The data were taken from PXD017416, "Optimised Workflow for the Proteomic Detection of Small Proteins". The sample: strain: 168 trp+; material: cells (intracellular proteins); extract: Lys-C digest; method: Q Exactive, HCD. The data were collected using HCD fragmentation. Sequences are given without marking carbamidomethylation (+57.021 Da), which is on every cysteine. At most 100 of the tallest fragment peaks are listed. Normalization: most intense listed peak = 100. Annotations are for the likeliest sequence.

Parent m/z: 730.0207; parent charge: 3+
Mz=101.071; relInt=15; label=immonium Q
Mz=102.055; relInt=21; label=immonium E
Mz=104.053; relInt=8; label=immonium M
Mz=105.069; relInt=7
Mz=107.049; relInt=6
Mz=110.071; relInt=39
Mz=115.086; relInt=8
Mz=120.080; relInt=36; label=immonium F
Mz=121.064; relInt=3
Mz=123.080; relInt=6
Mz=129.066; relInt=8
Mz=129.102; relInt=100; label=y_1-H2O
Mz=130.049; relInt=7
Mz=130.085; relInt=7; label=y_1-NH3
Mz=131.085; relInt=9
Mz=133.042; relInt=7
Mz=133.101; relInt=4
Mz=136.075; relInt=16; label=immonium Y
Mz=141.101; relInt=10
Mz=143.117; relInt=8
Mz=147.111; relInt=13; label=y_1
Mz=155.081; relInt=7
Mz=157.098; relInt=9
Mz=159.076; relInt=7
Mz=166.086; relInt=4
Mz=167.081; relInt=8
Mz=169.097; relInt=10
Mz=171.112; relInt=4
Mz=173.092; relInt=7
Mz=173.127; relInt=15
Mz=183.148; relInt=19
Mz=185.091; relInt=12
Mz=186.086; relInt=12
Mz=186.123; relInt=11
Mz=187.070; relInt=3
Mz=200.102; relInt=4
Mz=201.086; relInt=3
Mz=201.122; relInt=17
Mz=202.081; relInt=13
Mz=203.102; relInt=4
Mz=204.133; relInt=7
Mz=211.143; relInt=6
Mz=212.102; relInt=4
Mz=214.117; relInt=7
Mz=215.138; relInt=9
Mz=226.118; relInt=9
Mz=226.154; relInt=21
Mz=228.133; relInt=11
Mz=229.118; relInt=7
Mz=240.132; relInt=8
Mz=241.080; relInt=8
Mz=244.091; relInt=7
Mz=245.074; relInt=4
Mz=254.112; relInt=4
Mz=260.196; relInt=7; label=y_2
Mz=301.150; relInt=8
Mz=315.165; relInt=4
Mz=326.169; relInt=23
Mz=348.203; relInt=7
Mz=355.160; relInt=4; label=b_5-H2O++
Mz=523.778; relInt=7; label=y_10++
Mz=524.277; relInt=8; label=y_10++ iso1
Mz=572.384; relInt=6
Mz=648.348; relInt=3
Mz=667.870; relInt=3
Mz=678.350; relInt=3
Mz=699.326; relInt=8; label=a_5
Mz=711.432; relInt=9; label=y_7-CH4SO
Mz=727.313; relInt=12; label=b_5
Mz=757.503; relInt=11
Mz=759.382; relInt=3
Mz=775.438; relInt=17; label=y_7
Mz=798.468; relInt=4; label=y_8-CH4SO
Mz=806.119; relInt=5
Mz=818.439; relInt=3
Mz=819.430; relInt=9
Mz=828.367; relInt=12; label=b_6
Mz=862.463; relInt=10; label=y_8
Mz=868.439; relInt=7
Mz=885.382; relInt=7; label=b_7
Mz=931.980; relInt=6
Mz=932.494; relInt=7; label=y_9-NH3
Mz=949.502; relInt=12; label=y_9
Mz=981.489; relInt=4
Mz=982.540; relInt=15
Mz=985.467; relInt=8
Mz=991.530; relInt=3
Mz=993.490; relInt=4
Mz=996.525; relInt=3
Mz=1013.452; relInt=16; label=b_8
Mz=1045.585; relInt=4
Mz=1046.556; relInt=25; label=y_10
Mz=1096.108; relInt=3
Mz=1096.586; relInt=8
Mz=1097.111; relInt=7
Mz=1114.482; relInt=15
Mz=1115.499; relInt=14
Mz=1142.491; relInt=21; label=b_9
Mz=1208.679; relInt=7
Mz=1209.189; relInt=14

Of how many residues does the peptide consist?
Length: 19 residues.

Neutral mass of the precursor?
Neutral mass = 3 × (m/z − 1.00728) = 2187.040 Da.

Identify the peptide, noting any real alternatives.
MREYFTGQEPSSPSM(ox)ALLK
Match probability: 0.99

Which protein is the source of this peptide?
Bacilliredoxin BrxA (brxA, P54170), residues 93 to 111.

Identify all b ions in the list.
b5, b6, b7, b8 and b9.

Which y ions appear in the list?
y1, y2, y7, y8, y9 and y10.

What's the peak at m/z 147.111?
The ion observed at m/z 147.111 is y_1. It represents the last residue (K), charge 1+.